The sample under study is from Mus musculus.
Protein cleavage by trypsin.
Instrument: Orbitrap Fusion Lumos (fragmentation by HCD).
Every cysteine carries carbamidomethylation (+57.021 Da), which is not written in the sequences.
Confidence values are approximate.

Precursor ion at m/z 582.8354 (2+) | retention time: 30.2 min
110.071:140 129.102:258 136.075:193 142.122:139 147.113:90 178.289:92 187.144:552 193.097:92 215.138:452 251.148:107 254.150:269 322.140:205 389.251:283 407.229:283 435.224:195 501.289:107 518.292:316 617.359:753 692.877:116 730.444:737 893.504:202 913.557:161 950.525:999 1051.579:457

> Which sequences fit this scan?
* ITGYIVEK[+114.0429]K, probability 0.99

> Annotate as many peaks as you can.
950.525: y7
617.359: y4
730.444: y5
187.144: a2
1051.579: y8
215.138: b2
518.292: y3
407.229: a4
389.251: y2
254.150: b3-H2O
129.102: y1-H2O
322.140: internal TGY
893.504: y6
435.224: b4
136.075: Imm-Y
147.113: y1